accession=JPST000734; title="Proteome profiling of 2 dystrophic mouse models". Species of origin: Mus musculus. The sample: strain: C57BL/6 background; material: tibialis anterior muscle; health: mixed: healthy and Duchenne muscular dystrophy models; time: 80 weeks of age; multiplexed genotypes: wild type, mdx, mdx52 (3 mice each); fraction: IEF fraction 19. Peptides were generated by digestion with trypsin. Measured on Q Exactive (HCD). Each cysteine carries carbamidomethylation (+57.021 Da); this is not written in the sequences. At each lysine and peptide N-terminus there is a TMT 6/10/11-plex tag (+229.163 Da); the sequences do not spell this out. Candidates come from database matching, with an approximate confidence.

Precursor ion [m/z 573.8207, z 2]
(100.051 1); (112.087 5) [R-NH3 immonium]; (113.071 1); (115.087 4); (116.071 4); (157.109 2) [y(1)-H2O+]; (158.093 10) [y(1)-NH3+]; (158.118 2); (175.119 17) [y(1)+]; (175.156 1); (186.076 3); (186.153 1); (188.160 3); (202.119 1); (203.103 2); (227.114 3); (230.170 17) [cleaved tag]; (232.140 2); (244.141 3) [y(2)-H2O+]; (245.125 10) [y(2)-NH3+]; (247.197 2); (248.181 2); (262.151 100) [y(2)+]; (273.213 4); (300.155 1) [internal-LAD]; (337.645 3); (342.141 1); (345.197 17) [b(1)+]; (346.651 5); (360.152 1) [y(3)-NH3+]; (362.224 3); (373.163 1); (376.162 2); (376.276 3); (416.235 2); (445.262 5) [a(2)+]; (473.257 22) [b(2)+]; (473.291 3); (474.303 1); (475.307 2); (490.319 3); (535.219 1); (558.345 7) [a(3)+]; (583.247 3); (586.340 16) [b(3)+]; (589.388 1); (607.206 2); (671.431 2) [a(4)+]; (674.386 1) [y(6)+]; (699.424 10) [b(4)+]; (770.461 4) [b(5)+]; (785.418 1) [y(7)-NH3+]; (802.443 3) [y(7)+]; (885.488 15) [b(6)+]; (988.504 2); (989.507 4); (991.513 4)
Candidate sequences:
1. DQILADSR - 99%
Elemental formula: C45[13C]4H84N13[15N]O17
Theoretical neutral mass: 1145.6243 Da
Precursor error: +2.2 ppm
Explained intensity: 77%
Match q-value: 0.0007